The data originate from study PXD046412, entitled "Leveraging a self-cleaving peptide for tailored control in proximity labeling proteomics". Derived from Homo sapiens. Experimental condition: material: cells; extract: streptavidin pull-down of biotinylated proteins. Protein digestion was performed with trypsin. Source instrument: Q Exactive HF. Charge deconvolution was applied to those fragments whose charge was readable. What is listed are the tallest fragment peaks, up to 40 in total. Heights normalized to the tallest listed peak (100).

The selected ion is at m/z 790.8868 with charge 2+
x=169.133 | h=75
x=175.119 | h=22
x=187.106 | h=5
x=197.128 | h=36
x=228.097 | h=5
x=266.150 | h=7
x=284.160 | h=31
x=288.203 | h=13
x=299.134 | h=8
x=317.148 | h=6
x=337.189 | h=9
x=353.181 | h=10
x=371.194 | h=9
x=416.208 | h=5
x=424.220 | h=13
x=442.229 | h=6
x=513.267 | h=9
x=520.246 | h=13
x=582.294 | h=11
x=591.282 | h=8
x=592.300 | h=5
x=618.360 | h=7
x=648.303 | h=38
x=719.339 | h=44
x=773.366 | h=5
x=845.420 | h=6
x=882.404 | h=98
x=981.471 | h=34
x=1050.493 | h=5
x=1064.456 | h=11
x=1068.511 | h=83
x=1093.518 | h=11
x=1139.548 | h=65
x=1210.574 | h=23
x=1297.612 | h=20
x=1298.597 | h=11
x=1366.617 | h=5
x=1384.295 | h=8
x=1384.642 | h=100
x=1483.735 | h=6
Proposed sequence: PVSSAASVYAGAGGSGSR, 0.99
Chemical formula: C65H105N21O25 | Monoisotopic mass: 1579.7590 Da | Explained intensity: 87% | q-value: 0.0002 | Species: Homo sapiens | Stretches of unproven order: P1-V2, G13-S17
Peak identities:
x=169.133 | h=75 | label=a2
x=175.119 | h=22 | label=y1
x=187.106 | h=5 | label=int. VS
x=197.128 | h=36 | label=b2
x=228.097 | h=5 | label=n/a
x=266.150 | h=7 | label=b3-H2O
x=284.160 | h=31 | label=b3
x=288.203 | h=13 | label=n/a
x=299.134 | h=8 | label=n/a
x=317.148 | h=6 | label=n/a
x=337.189 | h=9 | label=n/a
x=353.181 | h=10 | label=b4-H2O
x=371.194 | h=9 | label=b4
x=416.208 | h=5 | label=n/a
x=424.220 | h=13 | label=b5-H2O
x=442.229 | h=6 | label=b5
x=513.267 | h=9 | label=b6
x=520.246 | h=13 | label=y6
x=582.294 | h=11 | label=b7-H2O
x=591.282 | h=8 | label=y7
x=592.300 | h=5 | label=n/a
x=618.360 | h=7 | label=n/a
x=648.303 | h=38 | label=y8
x=719.339 | h=44 | label=y9
x=773.366 | h=5 | label=n/a
x=845.420 | h=6 | label=n/a
x=882.404 | h=98 | label=y10
x=981.471 | h=34 | label=y11
x=1050.493 | h=5 | label=y12-H2O
x=1064.456 | h=11 | label=n/a
x=1068.511 | h=83 | label=y12
x=1093.518 | h=11 | label=n/a
x=1139.548 | h=65 | label=y13
x=1210.574 | h=23 | label=y14
x=1297.612 | h=20 | label=y15
x=1298.597 | h=11 | label=n/a
x=1366.617 | h=5 | label=y16-H2O
x=1384.295 | h=8 | label=n/a
x=1384.642 | h=100 | label=y16
x=1483.735 | h=6 | label=n/a